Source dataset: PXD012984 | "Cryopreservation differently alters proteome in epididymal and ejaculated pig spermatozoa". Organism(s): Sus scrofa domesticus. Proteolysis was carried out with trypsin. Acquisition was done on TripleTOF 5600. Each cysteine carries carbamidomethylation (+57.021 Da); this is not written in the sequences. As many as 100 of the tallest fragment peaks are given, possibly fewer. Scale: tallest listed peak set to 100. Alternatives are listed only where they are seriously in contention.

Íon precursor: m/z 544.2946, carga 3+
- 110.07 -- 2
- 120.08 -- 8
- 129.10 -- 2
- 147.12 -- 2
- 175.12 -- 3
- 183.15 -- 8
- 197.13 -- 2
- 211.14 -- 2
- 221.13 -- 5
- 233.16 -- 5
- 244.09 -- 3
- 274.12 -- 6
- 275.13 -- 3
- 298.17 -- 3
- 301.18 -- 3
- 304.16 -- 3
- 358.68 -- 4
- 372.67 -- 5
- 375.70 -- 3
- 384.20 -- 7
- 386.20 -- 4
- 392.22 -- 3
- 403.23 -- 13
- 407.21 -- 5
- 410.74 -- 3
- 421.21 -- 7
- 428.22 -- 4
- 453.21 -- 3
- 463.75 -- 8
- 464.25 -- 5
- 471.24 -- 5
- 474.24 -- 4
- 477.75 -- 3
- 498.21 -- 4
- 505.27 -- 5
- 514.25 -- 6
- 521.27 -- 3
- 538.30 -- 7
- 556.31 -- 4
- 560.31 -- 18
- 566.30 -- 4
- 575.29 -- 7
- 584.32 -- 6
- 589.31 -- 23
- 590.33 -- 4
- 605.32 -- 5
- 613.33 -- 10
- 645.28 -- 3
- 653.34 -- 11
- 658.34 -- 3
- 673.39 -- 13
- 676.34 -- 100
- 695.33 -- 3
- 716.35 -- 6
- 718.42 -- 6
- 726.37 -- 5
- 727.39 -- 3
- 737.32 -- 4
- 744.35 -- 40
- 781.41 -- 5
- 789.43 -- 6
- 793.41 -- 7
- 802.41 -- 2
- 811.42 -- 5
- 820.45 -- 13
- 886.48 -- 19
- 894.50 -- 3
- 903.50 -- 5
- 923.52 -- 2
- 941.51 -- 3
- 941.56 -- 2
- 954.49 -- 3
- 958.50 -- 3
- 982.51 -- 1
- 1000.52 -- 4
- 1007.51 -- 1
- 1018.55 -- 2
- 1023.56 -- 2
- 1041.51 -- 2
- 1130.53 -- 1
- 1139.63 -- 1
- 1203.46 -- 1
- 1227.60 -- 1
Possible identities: {"VPSITDPTFIDQAVK": "90%"}
Modified residues: none | Formula: C74H119N17O24 | Calculated monoisotopic mass: 1629.8614 Da | Precursor mass error: +0.4 ppm | Explained intensity: 18% | Residues the ladder does not order: V1-P2, S3-D6, P7-T8, D11-K15
Annotation:
- 560.31: y_5
- 673.39: y_6
- 820.45: y_7
- 613.33: b_6
- 120.08: Imm-F
- 538.30: precursor-H2O^3
- 793.41: b_8-H2O
- 903.50: y_8-H2O
- 811.42: b_8
- 410.74: y_7^2
- 958.50: b_9
- 129.10: y_1-H2O
- 1018.55: y_9
- 197.13: b_2